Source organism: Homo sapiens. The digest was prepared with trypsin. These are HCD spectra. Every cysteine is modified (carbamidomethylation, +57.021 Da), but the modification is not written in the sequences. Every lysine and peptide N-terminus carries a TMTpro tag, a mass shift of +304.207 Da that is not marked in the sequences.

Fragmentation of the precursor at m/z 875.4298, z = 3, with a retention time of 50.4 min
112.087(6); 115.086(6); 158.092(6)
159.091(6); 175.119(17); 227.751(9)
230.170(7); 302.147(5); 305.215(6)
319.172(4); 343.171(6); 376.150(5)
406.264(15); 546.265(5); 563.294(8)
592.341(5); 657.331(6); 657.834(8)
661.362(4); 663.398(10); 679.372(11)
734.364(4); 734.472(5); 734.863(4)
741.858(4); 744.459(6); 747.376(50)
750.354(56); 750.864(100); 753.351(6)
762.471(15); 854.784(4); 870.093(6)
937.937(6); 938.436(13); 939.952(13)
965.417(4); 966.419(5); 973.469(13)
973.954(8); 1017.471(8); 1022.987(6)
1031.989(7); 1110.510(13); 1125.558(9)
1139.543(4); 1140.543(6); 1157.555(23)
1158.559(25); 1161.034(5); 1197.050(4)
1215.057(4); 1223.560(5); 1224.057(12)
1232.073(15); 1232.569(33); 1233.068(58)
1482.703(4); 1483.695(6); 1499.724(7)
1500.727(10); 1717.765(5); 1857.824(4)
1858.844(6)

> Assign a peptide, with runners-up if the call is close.
TWSAPYDGERPSPEPSPFGSR
ID confidence: 99%

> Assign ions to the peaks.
{"112.087": "Imm-R-NH3", "158.092": "y1-NH3", "159.091": "Imm-W", "175.119": "y1", "302.147": "y3-NH3", "305.215": "cleaved tag", "319.172": "y3", "343.171": "int. GER", "376.150": "int. PYD", "406.264": "b1", "546.265": "y5-NH3", "563.294": "y5", "592.341": "b2", "657.331": "y12++", "657.834": "y12++ iso1", "661.362": "b3-H2O", "679.372": "b3", "734.364": "b10++", "734.863": "b10++ iso1", "741.858": "y14-NH3++", "747.376": "y7", "937.937": "y17++", "938.436": "y17++ iso1", "973.469": "y9", "1022.987": "b16-NH3++", "1125.558": "b7", "1139.543": "y11-H2O", "1140.543": "y11-NH3", "1157.555": "y11", "1158.559": "y11 iso1", "1482.703": "y14-NH3", "1483.695": "y14-NH3 iso1", "1499.724": "y14", "1500.727": "y14 iso1", "1857.824": "y17-NH3"}